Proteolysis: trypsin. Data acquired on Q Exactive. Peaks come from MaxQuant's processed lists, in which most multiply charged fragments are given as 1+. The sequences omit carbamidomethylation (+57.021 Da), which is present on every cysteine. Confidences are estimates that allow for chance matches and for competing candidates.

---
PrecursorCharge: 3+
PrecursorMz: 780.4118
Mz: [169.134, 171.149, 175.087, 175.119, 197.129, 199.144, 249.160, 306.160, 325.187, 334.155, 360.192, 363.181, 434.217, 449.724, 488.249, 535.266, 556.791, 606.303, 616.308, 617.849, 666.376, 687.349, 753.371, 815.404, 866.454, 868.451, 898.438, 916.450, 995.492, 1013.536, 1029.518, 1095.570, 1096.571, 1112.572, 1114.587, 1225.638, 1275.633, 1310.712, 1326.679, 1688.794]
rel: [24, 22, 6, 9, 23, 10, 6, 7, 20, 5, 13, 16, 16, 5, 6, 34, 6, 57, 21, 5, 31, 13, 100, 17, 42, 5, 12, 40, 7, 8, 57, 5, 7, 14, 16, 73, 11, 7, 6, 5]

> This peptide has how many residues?
The peptide has 21 residues.

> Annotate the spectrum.
y1 = 175.119; y2 = 306.160; y3 = 363.181; y4 = 434.217; y5 = 535.266; y6 = 606.303; y7 = 753.371; y8 = 866.454; y9 = 1029.518; y11 = 1225.638; y12 = 1326.679; b2 = 199.144; b9 = 1013.536; b10 = 1114.587; b12 = 1310.712; b8-NH3 = 868.451; b10-H2O = 1096.571; a2 = 171.149; internal VP-CO = 169.134; internal VP = 197.129; internal PVQ = 325.187; internal PVY = 360.192; internal PVQY = 488.249; internal PVQYQ = 616.308; internal PVQYQA = 687.349

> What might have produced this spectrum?
#1 VVPVQYQAQTPVYLFATAGMR, probability 99%

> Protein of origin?
Uncharacterized protein (NEMVEDRAFT_v1g236715, A7RX67), residues 98 to 118.

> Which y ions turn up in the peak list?
y1, y2, y3, y4, y5, y6, y7, y8, y9, y11 and y12.

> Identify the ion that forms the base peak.
For m/z 753.371, the assignment is y7: the last 7 residues (FATAGMR), charge 1+.

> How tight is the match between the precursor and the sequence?
Calculated m/z 780.4121 implies an error of -0.3 ppm.